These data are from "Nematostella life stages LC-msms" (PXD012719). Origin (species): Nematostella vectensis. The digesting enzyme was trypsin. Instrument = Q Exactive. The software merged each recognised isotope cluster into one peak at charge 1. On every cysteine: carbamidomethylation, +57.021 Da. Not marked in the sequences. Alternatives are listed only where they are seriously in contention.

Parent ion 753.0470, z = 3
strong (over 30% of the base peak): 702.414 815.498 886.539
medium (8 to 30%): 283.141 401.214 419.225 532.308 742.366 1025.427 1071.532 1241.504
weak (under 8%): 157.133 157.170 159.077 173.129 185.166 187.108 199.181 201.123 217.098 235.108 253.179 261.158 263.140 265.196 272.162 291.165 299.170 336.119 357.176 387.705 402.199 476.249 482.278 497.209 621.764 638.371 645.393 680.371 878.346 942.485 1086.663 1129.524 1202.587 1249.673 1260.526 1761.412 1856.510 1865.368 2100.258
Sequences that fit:
* YGDVEQANFFSLALGLIQGSK	fairly confident
Calculated mass: 2256.1426 Da | Error: -10.4 ppm | Matched intensity: 62% | Bonds covered: 8 of 20 | Residues the ladder does not order: Y1-D3, V4-L12, G19-K21
Peaks accounted for:
ion	m/z
y3	291.165
y4	419.225
y5	532.308
y6	645.393
y7	702.414
y8	815.498
y9	886.539
b3	336.119
y4-H2O	401.214
y4-NH3	402.199
b11-NH3	1241.504
internal SL-CO	173.129
internal SL	201.123
internal FS-H2O	217.098
internal FS	235.108
internal SLA	272.162
internal IQG	299.170
internal VEQ	357.176